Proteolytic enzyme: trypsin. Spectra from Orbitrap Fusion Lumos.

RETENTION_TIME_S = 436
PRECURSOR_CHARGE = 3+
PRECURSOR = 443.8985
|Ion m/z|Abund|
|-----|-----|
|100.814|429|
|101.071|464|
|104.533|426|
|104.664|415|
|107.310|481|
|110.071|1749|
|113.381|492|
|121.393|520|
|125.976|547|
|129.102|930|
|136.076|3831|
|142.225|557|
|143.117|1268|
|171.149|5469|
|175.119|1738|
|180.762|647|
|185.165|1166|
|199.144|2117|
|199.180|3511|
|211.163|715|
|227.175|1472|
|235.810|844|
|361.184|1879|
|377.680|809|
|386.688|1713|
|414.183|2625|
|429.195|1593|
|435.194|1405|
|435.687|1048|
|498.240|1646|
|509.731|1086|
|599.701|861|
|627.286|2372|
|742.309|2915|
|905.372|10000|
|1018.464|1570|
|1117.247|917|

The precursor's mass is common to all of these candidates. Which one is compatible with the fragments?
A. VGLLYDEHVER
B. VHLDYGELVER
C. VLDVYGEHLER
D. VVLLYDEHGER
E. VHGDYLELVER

Answer D: VVLLYDEHGER. b and y ions that find a matching peak: 1 for A, 1 for B, 1 for C, 9 for D and 1 for E.

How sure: 0.99
Fragment ions:
175.119 y1
361.184 y3
498.240 y4
627.286 y5
742.309 y6
905.372 y7
1018.464 y8
509.731 y8 2+
199.144 b2
171.149 a2
199.180 LL-CO internal
227.175 LL internal
110.071 imm H
136.076 imm Y